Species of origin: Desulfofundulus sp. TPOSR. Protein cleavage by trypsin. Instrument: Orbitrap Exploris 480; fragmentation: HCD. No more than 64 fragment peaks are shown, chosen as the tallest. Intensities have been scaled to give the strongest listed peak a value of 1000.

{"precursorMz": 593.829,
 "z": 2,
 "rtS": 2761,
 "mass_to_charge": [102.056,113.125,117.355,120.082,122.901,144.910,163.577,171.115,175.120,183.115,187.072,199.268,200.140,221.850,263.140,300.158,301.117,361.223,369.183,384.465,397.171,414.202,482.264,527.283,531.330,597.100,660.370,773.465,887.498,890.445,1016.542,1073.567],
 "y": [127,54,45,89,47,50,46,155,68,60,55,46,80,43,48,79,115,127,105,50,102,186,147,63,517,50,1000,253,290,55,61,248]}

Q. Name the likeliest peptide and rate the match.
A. LGENIEGLSVR
Confidence in the match: 0.99
Alternative assignments: none close

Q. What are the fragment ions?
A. [(175.120, "y1"), (361.223, "y3"), (531.330, "y5"), (660.370, "y6"), (773.465, "y7"), (887.498, "y8"), (1016.542, "y9"), (1073.567, "y10"), (171.115, "b2"), (300.158, "b3"), (414.202, "b4"), (527.283, "b5"), (397.171, "b4-NH3"), (187.072, "internal-GE"), (301.117, "internal-GEN"), (102.056, "imm(E)")]

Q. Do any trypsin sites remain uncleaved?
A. Zero.